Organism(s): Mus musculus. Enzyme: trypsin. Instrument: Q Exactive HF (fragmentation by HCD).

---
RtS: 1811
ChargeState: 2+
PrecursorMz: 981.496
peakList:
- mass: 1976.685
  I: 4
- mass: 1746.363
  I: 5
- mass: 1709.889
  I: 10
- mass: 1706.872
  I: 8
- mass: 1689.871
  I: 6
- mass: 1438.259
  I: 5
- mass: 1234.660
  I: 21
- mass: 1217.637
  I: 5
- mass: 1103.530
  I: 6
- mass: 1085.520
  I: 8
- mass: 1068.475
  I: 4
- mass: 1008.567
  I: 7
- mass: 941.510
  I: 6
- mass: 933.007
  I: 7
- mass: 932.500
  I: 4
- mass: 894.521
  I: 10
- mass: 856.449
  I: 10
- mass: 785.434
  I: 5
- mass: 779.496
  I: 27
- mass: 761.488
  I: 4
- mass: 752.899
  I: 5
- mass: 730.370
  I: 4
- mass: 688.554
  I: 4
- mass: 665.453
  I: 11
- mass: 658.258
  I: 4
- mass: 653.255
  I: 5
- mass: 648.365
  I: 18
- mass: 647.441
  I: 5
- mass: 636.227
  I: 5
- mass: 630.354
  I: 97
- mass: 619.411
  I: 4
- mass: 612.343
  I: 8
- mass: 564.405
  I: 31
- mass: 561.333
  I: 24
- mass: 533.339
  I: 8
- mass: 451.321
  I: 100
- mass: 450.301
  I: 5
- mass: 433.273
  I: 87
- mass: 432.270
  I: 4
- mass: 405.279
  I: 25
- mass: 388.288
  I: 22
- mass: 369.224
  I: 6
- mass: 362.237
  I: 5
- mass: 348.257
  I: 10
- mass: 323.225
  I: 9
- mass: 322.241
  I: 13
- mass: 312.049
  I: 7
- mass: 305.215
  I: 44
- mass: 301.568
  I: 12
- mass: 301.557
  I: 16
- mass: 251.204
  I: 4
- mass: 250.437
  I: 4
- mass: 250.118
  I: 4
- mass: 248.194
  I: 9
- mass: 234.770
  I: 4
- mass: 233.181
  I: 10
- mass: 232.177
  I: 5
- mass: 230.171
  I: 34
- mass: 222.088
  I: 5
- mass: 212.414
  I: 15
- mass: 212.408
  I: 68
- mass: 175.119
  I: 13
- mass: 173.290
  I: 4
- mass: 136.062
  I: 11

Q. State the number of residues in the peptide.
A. Residues: 11.

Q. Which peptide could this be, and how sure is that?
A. [TMTpro]-QQS[Phospho]PENDNTIK[TMTpro]
Confidence in the match: secure, 99%

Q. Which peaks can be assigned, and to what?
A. 451.321 (y1) | 564.405 (y2) | 665.453 (y3) | 779.496 (y4) | 894.521 (y5) | 1008.567 (y6) | 1234.660 (y8) | 433.273 (b1) | 561.333 (b2) | 1068.475 (b6) | 647.441 (y3-H2O) | 761.488 (y4-H2O) | 1217.637 (y8-NH3) | 630.354 (b3-H3PO4) | 856.449 (b5-H3PO4) | 1085.520 (b7-H3PO4) | 405.279 (a1) | 533.339 (a2) | 932.500 (precursor-H3PO4(2+)) | 305.215 (intact tag) | 933.007 (precursor-H3PO4(2+)+i)

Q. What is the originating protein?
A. Protein unc-79 homolog (Unc79, Q0KK59), residues 1253 to 1263.